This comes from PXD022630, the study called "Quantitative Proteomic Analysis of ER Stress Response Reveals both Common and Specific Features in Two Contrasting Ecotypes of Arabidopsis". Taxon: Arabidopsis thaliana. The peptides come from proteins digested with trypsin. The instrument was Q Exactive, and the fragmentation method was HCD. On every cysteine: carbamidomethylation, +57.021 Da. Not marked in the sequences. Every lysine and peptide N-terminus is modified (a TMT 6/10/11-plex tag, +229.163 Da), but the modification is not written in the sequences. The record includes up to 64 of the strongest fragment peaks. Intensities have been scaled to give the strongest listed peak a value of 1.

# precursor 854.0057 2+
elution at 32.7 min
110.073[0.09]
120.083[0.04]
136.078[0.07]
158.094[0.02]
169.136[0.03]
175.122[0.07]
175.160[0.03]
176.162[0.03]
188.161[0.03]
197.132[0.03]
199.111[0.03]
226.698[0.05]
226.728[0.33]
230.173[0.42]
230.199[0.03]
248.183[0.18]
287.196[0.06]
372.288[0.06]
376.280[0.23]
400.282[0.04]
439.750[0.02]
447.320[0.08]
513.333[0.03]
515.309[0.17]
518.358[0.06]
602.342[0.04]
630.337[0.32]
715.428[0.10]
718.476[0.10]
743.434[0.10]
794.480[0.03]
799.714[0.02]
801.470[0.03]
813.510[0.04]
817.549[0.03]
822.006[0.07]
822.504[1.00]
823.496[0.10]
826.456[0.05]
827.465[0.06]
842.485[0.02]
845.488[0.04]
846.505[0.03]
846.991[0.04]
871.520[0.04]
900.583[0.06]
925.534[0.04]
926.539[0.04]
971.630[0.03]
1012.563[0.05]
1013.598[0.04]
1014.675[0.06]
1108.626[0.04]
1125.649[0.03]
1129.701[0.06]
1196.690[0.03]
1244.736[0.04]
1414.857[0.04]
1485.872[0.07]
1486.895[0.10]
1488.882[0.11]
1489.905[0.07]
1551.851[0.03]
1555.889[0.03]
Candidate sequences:
- GIDDIM[Oxidation]VSLAAK (99%)
Modified residues: oxidation on M6
Molecular formula: C69[13C]8H133N15[15N]2O23S
Theoretical neutral mass: 1705.9690 Da
Precursor mass error: +16.3 ppm
Share of listed intensity explained: 37%
Cleavages seen: 9 of 11
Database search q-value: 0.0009
Precursor neutral mass: 1705.997 Da
Residues whose order the peaks leave open: I5-M6, S8-L9
Peak labels: 230.17 cleaved tag, 287.20 b1+, 372.29 a2+, 376.28 y1+, 400.28 b2+, 447.32 y2+, 515.31 b3+, 518.36 y3+, 602.34 a4+, 630.34 b4+, 718.48 y5+, 817.55 y6+, 822.01 parent-CH4SO++, 826.46 b6-CH4SO+, 845.49 parent-NH3++, 900.58 y7-CH4SO+, 925.53 b7-CH4SO+, 926.54 b7-CH4SO+ 13C, 1012.56 b8-CH4SO+, 1125.65 b9-CH4SO+, 1196.69 b10-CH4SO+